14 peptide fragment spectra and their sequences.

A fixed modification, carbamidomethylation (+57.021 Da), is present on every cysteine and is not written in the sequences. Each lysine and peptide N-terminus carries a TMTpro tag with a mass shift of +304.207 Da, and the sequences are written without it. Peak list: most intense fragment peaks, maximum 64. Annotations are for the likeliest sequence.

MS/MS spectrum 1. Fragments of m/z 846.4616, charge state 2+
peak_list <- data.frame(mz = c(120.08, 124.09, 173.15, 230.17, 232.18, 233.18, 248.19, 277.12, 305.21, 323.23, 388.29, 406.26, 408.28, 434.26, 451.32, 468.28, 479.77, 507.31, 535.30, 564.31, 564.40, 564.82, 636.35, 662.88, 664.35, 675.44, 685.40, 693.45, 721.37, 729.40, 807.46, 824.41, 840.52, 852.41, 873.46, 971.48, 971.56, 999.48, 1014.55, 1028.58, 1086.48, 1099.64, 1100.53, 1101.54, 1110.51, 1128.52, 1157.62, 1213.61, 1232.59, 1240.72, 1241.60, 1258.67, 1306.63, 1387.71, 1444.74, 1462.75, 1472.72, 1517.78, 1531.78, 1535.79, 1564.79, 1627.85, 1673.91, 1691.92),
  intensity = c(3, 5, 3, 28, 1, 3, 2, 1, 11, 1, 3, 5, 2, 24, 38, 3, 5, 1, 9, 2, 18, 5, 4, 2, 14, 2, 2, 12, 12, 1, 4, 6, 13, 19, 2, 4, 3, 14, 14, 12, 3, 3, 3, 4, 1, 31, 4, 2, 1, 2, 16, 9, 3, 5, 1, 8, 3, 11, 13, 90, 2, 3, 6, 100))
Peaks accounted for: 451.32 [y1] | 564.40 [y2] | 693.45 [y3] | 840.52 [y4] | 971.56 [y5] | 1028.58 [y6] | 1157.62 [y7] | 1258.67 [y8] | 434.26 [b1] | 535.30 [b2] | 664.35 [b3] | 721.37 [b4] | 852.41 [b5] | 999.48 [b6] | 1128.52 [b7] | 1241.60 [b8] | 675.44 [y3-H2O] | 1110.51 [b7-H2O] | 406.26 [a1] | 507.31 [a2] | 636.35 [a3] | 824.41 [a5] | 971.48 [a6] | 1100.53 [a7] | 1213.61 [a8] | 1691.92 [parent] | 277.12 [FE internal] | 120.08 [immonium F] | 305.21 [tag ion]
Proposed sequence: ETEGMFEIK (confidence 0.99)
Precursor error: -0.6 ppm
Cleavages seen: 8 of 8
Protein's organism: Python bivittatus

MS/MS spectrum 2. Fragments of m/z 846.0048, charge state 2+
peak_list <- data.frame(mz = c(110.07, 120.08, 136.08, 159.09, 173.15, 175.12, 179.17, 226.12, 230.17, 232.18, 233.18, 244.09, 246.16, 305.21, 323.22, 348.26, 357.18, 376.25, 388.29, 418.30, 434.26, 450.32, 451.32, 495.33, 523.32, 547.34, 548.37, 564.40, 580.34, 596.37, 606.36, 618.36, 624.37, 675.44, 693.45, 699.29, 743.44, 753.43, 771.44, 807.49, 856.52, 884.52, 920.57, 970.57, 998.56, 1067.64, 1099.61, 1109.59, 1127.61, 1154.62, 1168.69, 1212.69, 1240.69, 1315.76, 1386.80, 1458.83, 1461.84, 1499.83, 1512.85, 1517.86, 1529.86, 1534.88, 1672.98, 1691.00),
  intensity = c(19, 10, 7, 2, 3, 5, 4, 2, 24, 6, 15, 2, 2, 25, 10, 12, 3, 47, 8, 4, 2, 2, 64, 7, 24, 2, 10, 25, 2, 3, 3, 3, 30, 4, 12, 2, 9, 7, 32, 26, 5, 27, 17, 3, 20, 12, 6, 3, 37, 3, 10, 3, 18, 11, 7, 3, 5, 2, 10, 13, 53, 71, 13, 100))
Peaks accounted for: 451.32 [y1] | 564.40 [y2] | 693.45 [y3] | 807.49 [y4] | 920.57 [y5] | 1067.64 [y6] | 1168.69 [y7] | 1315.76 [y8] | 376.25 [b1] | 523.32 [b2] | 624.37 [b3] | 771.44 [b4] | 884.52 [b5] | 998.56 [b6] | 1127.61 [b7] | 1240.69 [b8] | 675.44 [y3-H2O] | 606.36 [b3-H2O] | 753.43 [b4-H2O] | 1109.59 [b7-H2O] | 348.26 [a1] | 495.33 [a2] | 596.37 [a3] | 743.44 [a4] | 856.52 [a5] | 970.57 [a6] | 1099.61 [a7] | 1212.69 [a8] | 1691.00 [parent] | 244.09 [NE internal] | 357.18 [LNE internal] | 120.08 [immonium F] | 305.21 [tag ion]
Proposed sequence: AFTFLNEIK (confidence 0.99)
Precursor error: -0.0 ppm
Cleavages seen: 8 of 8
Protein's organism: Python bivittatus

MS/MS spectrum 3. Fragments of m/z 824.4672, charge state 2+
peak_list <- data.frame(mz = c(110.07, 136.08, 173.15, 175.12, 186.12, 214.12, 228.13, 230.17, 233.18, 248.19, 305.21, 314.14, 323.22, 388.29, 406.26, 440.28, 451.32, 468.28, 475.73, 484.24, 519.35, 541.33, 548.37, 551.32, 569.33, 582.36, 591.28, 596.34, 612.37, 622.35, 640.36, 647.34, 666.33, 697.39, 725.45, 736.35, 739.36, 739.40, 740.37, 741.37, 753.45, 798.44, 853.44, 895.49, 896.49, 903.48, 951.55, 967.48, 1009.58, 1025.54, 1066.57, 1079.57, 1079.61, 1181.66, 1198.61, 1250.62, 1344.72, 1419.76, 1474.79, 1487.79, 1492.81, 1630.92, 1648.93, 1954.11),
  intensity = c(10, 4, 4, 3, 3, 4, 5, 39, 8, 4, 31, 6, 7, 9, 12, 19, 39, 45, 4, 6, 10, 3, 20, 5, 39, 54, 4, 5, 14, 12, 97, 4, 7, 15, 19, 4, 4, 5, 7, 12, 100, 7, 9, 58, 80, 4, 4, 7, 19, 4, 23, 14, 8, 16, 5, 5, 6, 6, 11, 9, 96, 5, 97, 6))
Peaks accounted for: 451.32 [y1] | 582.36 [y2] | 697.39 [y3] | 798.44 [y4] | 895.49 [y5] | 1079.61 [y7] | 468.28 [b1] | 569.33 [b2] | 640.36 [b3] | 753.45 [b4] | 951.55 [b6] | 1066.57 [b7] | 551.32 [b2-H2O] | 622.35 [b3-H2O] | 440.28 [a1] | 541.33 [a2] | 612.37 [a3] | 725.45 [a4] | 314.14 [PTD internal] | 136.08 [immonium Y] | 305.21 [tag ion]
Proposed sequence: YTALPTDMK (confidence 0.99)
Precursor error: -0.0 ppm
Cleavages seen: 8 of 8
Protein's organism: Python bivittatus

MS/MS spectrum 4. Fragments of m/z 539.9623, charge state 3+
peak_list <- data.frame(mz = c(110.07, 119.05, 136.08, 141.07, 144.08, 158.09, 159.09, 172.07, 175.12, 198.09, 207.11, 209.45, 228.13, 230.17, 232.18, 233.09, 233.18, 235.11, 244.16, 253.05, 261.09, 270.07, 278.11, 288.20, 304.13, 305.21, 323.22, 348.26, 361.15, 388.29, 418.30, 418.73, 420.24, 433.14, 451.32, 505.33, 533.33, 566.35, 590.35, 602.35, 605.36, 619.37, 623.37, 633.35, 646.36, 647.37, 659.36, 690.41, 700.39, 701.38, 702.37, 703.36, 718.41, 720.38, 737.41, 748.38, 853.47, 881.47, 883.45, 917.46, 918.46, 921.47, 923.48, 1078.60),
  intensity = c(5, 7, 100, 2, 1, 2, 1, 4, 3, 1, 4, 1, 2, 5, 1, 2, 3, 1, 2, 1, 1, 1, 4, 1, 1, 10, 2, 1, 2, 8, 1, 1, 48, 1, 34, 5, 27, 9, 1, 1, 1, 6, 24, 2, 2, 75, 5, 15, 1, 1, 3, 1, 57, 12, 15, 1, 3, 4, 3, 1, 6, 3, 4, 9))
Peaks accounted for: 451.32 [y1] | 566.35 [y2] | 623.37 [y3] | 737.41 [y4] | 420.24 [b1] | 533.33 [b2] | 647.37 [b3] | 718.41 [b4] | 881.47 [b5] | 605.36 [y3-H2O] | 720.38 [y4-NH3] | 883.45 [y5-NH3] | 700.39 [b4-H2O] | 701.38 [b4-NH3] | 505.33 [a2] | 619.37 [a3] | 690.41 [a4] | 853.47 [a5] | 144.08 [NG-CO internal] | 172.07 [NG internal] | 207.11 [AY-CO internal] | 228.13 [IN internal] | 235.11 [AY internal] | 278.11 [YN internal] | 136.08 [immonium Y] | 305.21 [tag ion]
Proposed sequence: DINAYNGDK (confidence 0.99)
Precursor error: -0.3 ppm
Cleavages seen: 8 of 8
Protein's organism: Python bivittatus

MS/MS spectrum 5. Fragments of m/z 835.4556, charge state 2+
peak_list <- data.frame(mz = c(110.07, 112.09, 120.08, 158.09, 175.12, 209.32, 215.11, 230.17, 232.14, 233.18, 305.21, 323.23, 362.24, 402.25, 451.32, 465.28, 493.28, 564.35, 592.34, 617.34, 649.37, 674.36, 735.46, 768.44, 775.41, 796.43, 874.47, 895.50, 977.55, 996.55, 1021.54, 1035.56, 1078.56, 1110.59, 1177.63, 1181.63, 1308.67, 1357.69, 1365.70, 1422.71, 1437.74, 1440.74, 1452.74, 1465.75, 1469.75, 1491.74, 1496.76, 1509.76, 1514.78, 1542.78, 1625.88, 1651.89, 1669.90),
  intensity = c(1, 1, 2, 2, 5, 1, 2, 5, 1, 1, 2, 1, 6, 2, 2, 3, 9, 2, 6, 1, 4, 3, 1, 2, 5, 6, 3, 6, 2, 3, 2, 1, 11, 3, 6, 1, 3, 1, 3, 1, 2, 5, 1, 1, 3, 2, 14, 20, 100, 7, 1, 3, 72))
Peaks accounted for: 175.12 [y1] | 232.14 [y2] | 402.25 [y4] | 617.34 [y7] | 674.36 [y8] | 775.41 [y9] | 874.47 [y10] | 1021.54 [y11] | 1078.56 [y12] | 1177.63 [y13] | 1308.67 [y14] | 362.24 [b1] | 493.28 [b2] | 592.34 [b3] | 649.37 [b4] | 796.43 [b5] | 895.50 [b6] | 996.55 [b7] | 1110.59 [b9] | 1181.63 [b10] | 158.09 [y1-NH3] | 215.11 [y2-NH3] | 1035.56 [b8-H2O] | 465.28 [a2] | 564.35 [a3] | 768.44 [a5] | 1669.90 [parent] | 112.09 [immonium R-NH3] | 120.08 [immonium F] | 305.21 [tag ion]
Proposed sequence: GMVGFVTGGASGLGR (confidence 0.99)
Precursor error: +1.5 ppm
Cleavages seen: 13 of 14
Protein's organism: Python bivittatus

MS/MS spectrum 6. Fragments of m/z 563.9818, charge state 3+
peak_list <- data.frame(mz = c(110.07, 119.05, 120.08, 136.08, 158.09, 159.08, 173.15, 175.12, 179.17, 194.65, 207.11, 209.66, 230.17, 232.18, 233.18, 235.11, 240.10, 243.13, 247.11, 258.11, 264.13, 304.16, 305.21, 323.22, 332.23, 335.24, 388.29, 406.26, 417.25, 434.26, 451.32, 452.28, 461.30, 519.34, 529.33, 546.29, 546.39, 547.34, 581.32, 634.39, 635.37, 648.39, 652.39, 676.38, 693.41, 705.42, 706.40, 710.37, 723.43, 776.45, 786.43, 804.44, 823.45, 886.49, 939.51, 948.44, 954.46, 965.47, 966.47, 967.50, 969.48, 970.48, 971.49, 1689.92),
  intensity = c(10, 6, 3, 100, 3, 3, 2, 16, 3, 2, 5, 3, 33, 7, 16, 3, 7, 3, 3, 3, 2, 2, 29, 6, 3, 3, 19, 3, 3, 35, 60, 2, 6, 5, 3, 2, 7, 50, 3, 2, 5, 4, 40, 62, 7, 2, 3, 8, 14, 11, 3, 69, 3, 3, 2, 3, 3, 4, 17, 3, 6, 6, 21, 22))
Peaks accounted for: 451.32 [y1] | 652.39 [y3] | 723.43 [y4] | 886.49 [y5] | 434.26 [b1] | 547.34 [b2] | 676.38 [b3] | 804.44 [b4] | 967.50 [b5] | 634.39 [y3-H2O] | 635.37 [y3-NH3] | 705.42 [y4-H2O] | 706.40 [y4-NH3] | 529.33 [b2-H2O] | 786.43 [b4-H2O] | 406.26 [a1] | 519.34 [a2] | 648.39 [a3] | 776.45 [a4] | 939.51 [a5] | 1689.92 [parent] | 159.08 [AS internal] | 207.11 [YA-CO internal] | 235.11 [YA internal] | 240.10 [EQ-H2O internal] | 243.13 [IE internal] | 258.11 [EQ internal] | 136.08 [immonium Y] | 305.21 [tag ion]
Proposed sequence: EIEQYASNK (confidence 0.99)
Precursor error: +0.3 ppm
Cleavages seen: 7 of 8
Protein's organism: Python bivittatus

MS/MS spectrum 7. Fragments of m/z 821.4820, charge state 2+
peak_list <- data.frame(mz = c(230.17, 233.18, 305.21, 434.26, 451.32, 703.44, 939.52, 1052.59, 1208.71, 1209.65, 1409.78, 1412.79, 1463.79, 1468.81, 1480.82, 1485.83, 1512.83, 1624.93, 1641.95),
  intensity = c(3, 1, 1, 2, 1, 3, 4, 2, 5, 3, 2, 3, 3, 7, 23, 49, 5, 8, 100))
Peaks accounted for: 451.32 [y1] | 939.52 [y6] | 1208.71 [y8] | 434.26 [b1] | 703.44 [b3] | 1641.95 [parent] | 305.21 [tag ion]
Proposed sequence: EIRPGGNYK (confidence 0.90)
Precursor error: -0.1 ppm
Cleavages seen: 3 of 8
Protein's organism: Python bivittatus

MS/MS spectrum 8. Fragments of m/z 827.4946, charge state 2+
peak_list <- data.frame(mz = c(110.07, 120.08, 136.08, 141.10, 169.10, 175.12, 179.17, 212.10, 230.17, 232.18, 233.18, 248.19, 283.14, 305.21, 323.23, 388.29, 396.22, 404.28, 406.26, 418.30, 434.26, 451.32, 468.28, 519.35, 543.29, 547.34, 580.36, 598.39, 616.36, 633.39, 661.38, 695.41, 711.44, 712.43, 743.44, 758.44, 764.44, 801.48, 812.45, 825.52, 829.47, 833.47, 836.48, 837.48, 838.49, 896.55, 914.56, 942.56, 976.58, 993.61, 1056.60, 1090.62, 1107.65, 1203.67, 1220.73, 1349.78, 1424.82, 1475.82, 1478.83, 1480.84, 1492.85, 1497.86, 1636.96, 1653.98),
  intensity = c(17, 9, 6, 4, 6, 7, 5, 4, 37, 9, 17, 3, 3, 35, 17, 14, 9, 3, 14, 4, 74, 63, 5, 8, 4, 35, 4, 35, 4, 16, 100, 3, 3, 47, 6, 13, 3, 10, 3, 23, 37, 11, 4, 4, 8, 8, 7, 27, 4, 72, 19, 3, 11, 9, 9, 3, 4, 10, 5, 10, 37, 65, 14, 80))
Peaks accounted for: 451.32 [y1] | 598.39 [y2] | 712.43 [y3] | 825.52 [y4] | 896.55 [y5] | 993.61 [y6] | 1107.65 [y7] | 1220.73 [y8] | 434.26 [b1] | 547.34 [b2] | 661.38 [b3] | 758.44 [b4] | 829.47 [b5] | 942.56 [b6] | 1056.60 [b7] | 1203.67 [b8] | 695.41 [y3-NH3] | 976.58 [y6-NH3] | 1090.62 [y7-NH3] | 812.45 [b5-NH3] | 406.26 [a1] | 519.35 [a2] | 633.39 [a3] | 801.48 [a5] | 914.56 [a6] | 1653.98 [parent] | 141.10 [PA-CO internal] | 169.10 [PA internal] | 212.10 [NP internal] | 283.14 [NPA internal] | 396.22 [LNPA internal] | 543.29 [PALNF internal] | 120.08 [immonium F] | 305.21 [tag ion]
Proposed sequence: ELNPALNFK (confidence 0.99)
Precursor error: -0.0 ppm
Cleavages seen: 8 of 8
Protein's organism: Python bivittatus

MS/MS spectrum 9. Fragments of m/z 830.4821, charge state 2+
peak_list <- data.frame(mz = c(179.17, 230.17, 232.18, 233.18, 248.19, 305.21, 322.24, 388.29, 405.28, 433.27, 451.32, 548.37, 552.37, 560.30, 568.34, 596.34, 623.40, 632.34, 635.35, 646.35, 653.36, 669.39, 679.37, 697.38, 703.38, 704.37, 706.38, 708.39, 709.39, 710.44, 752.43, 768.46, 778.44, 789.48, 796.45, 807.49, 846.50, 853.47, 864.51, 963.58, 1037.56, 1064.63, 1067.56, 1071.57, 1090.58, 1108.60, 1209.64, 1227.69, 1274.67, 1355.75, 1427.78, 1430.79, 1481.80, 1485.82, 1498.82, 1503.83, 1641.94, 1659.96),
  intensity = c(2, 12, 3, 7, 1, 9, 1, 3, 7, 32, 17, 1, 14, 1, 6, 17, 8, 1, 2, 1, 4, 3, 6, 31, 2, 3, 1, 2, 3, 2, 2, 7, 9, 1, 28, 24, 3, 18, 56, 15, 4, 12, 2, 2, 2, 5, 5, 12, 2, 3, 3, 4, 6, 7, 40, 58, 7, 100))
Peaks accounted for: 451.32 [y1] | 552.37 [y2] | 623.40 [y3] | 710.44 [y4] | 807.49 [y5] | 864.51 [y6] | 963.58 [y7] | 1064.63 [y8] | 1227.69 [y9] | 433.27 [b1] | 596.34 [b2] | 697.38 [b3] | 796.45 [b4] | 853.47 [b5] | 1037.56 [b7] | 1108.60 [b8] | 1209.64 [b9] | 789.48 [y5-H2O] | 846.50 [y6-H2O] | 679.37 [b3-H2O] | 778.44 [b4-H2O] | 1090.58 [b8-H2O] | 405.28 [a1] | 568.34 [a2] | 669.39 [a3] | 768.46 [a4] | 1659.96 [parent] | 305.21 [tag ion]
Proposed sequence: QYTVGPSATK (confidence 0.99)
Precursor error: +0.5 ppm
Cleavages seen: 9 of 9
Protein's organism: Python bivittatus

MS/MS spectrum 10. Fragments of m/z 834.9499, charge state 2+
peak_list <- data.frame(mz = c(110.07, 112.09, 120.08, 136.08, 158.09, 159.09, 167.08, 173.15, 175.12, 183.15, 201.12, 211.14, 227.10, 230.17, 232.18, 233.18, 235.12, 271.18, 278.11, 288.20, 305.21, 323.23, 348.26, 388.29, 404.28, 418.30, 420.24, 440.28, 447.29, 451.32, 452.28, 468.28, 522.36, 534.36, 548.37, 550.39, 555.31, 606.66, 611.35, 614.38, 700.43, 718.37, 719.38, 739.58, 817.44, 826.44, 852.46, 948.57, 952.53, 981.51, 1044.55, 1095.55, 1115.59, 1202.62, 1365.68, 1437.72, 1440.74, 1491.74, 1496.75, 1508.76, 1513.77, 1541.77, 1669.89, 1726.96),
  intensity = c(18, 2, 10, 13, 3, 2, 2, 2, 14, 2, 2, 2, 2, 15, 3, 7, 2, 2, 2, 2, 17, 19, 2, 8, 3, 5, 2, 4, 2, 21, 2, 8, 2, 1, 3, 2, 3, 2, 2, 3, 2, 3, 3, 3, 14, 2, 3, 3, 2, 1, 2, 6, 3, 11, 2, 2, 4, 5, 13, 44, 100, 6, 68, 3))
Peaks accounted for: 175.12 [y1] | 288.20 [y2] | 852.46 [y7] | 468.28 [b1] | 555.31 [b2] | 718.37 [b3] | 817.44 [b4] | 158.09 [y1-NH3] | 271.18 [y2-NH3] | 440.28 [a1] | 826.44 [parent-NH3²⁺] | 112.09 [immonium R-NH3] | 136.08 [immonium Y] | 305.21 [tag ion]
Proposed sequence: YSYVYNLSSLR (confidence 0.90)
Precursor error: +0.5 ppm
Cleavages seen: 6 of 10
Protein's organism: Python bivittatus

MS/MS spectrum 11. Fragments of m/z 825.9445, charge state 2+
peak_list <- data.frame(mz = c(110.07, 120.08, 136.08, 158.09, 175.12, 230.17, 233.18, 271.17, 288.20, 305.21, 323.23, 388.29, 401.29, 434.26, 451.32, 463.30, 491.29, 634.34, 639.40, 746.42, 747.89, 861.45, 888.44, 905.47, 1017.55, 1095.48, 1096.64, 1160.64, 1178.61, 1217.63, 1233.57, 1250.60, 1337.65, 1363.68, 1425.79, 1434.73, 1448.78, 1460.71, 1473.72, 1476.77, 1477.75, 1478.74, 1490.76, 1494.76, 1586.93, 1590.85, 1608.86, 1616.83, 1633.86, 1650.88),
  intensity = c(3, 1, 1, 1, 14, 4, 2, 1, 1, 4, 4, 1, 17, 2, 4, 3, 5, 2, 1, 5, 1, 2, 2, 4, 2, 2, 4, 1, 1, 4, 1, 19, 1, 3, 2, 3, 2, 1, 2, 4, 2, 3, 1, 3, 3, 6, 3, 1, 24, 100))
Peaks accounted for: 175.12 [y1] | 288.20 [y2] | 401.29 [y3] | 746.42 [y6] | 861.45 [y7] | 1017.55 [y8] | 1217.63 [y10] | 434.26 [b1] | 634.34 [b3] | 905.47 [b5] | 1250.60 [b8] | 1363.68 [b9] | 1476.77 [b10] | 158.09 [y1-NH3] | 271.17 [y2-NH3] | 888.44 [b5-NH3] | 1233.57 [b8-NH3] | 1448.78 [a10] | 1650.88 [parent] | 305.21 [tag ion]
Proposed sequence: EAERDVMDLLR (confidence 0.99)
Precursor error: +0.8 ppm
Cleavages seen: 7 of 10
Protein's organism: Python bivittatus

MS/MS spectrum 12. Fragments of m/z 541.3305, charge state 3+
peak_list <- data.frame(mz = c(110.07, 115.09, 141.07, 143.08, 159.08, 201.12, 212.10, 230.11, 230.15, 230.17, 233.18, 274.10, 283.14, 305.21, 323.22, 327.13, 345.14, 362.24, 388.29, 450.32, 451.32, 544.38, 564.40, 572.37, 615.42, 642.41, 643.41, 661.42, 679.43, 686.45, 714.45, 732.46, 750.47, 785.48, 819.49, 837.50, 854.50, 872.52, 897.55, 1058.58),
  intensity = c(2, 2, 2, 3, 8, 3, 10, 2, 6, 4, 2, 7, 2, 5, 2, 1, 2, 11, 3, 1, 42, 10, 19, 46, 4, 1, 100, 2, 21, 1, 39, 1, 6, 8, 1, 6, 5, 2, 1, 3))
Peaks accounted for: 451.32 [y1] | 564.40 [y2] | 679.43 [y3] | 750.47 [y4] | 837.50 [y5] | 362.24 [b1] | 572.37 [b3] | 643.41 [b4] | 714.45 [b5] | 785.48 [b6] | 872.52 [b7] | 1058.58 [b9] | 661.42 [y3-H2O] | 732.46 [y4-H2O] | 819.49 [y5-H2O] | 854.50 [b7-H2O] | 544.38 [a3] | 615.42 [a4] | 686.45 [a5] | 115.09 [AA-CO internal] | 141.07 [AS-H2O internal] | 143.08 [AA internal] | 159.08 [AS internal] | 212.10 [AAS-H2O internal] | 230.11 [AAS internal] | 274.10 [SAD internal] | 345.14 [ASAD internal] | 305.21 [tag ion]
Proposed sequence: GPLAAASADLK (confidence 0.99)
Precursor error: +0.0 ppm
Cleavages seen: 9 of 10
Protein's organism: Python bivittatus

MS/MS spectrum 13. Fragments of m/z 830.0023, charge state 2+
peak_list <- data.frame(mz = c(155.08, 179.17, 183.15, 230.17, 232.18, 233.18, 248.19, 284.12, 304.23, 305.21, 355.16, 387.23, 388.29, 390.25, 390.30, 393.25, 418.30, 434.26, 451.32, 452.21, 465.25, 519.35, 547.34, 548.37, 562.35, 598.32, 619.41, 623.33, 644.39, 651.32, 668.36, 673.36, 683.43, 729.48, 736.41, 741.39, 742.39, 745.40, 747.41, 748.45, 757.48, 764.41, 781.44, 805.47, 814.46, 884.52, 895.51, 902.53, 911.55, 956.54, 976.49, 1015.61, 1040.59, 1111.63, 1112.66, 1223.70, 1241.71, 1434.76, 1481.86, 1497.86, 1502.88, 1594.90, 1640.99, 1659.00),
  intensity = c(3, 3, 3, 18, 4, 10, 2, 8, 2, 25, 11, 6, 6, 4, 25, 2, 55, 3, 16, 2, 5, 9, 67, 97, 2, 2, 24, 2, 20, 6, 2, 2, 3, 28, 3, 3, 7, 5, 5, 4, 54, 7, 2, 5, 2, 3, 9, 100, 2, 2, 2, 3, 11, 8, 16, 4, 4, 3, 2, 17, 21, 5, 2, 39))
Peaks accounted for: 451.32 [y1] | 548.37 [y2] | 619.41 [y3] | 748.45 [y4] | 805.47 [y5] | 902.53 [y6] | 1015.61 [y7] | 1112.66 [y8] | 1241.71 [y9] | 418.30 [b1] | 547.34 [b2] | 644.39 [b3] | 757.48 [b4] | 911.55 [b6] | 1040.59 [b7] | 1111.63 [b8] | 884.52 [y6-H2O] | 1223.70 [y9-H2O] | 390.30 [a1] | 519.35 [a2] | 729.48 [a4] | 1659.00 [parent] | 155.08 [PG internal] | 284.12 [PGE internal] | 355.16 [PGEA internal] | 452.21 [PGEAP internal] | 305.21 [tag ion]
Proposed sequence: IEPIPGEAPK (confidence 0.99)
Precursor error: +0.0 ppm
Cleavages seen: 9 of 9
Protein's organism: Python bivittatus

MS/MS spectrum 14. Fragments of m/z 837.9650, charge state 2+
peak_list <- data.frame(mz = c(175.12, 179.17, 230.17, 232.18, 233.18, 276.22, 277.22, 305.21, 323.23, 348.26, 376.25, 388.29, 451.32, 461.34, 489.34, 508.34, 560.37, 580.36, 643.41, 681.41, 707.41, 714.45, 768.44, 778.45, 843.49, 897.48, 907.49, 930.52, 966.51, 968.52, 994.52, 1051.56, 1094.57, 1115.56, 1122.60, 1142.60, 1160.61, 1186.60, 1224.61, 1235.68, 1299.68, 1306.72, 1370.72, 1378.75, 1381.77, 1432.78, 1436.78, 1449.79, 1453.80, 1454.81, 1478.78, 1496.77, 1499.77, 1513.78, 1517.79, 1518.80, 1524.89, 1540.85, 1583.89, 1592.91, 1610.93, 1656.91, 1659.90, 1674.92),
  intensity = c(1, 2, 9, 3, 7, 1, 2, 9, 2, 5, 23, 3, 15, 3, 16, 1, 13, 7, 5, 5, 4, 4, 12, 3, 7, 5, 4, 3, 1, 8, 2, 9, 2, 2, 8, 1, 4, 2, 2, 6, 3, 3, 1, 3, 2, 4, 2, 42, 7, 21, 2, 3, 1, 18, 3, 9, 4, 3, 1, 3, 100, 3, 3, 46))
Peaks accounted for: 451.32 [y1] | 580.36 [y2] | 681.41 [y3] | 768.44 [y4] | 897.48 [y5] | 968.52 [y6] | 1115.56 [y7] | 1186.60 [y8] | 1299.68 [y9] | 376.25 [b1] | 489.34 [b2] | 560.37 [b3] | 707.41 [b4] | 778.45 [b5] | 907.49 [b6] | 994.52 [b7] | 1224.61 [b9] | 1051.56 [y7-CH4SO] | 1122.60 [y8-CH4SO] | 1235.68 [y9-CH4SO] | 643.41 [b4-CH4SO] | 714.45 [b5-CH4SO] | 843.49 [b6-CH4SO] | 930.52 [b7-CH4SO] | 1160.61 [b9-CH4SO] | 348.26 [a1] | 461.34 [a2] | 1674.92 [parent] | 305.21 [tag ion]
Proposed sequence: ALAM[Oxidation]AESTEK (confidence 0.99)
Precursor error: -0.0 ppm
Cleavages seen: 9 of 9
Protein's organism: Python bivittatus

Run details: Species of origin: Python bivittatus. Digested with trypsin. MS used: Q Exactive HF-X. Where isotope peaks gave a fragment's charge, it was converted to its singly charged m/z.